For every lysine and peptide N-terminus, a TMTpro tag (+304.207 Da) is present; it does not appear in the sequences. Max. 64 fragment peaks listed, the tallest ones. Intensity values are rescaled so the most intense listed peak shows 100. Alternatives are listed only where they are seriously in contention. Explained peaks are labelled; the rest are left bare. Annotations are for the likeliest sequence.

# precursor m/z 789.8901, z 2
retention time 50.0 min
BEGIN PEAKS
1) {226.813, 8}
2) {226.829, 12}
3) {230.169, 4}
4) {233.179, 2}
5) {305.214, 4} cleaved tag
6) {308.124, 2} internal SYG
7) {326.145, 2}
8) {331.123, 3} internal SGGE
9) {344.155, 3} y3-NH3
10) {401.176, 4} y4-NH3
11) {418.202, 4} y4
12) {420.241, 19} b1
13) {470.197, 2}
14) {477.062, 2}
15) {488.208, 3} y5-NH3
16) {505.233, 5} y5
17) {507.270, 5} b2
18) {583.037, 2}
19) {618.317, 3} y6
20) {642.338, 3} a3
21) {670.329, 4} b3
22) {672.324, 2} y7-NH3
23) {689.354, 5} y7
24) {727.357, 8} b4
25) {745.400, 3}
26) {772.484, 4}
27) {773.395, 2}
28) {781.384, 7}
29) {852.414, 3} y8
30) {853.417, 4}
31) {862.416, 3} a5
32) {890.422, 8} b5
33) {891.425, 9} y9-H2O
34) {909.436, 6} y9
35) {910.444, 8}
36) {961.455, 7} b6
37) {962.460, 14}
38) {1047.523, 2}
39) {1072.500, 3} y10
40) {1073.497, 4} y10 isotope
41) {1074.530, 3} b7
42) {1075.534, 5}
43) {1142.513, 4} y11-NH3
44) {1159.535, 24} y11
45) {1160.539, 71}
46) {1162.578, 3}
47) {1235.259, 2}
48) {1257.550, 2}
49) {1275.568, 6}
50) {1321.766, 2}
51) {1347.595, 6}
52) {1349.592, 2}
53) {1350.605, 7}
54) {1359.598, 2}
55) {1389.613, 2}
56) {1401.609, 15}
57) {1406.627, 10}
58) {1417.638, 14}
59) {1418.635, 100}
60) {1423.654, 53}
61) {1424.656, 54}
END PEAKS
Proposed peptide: DSYGYALSGGER (prob. 99%)
Modifications: only the fixed ones; Mass error: +0.6 ppm; Bonds covered: 8 of 11; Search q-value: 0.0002; Protein match: ABC-type nitrate transporter, ATPase component (nrtD, Q6MPL0); Organism: Bdellovibrio bacteriovorus; Order taken from the database: G9-R12

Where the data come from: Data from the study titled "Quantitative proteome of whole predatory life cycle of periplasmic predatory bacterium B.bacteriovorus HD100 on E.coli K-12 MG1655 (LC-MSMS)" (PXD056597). Biological source: Bdellovibrio bacteriovorus HD100. Conditions of this sample: strain: HD100 and K-12 MG1655; material: cell pellet; genotype: wild type; medium: Ca/HEPES buffer. Peptides were generated by digestion with trypsin. Acquired on Orbitrap Fusion Lumos.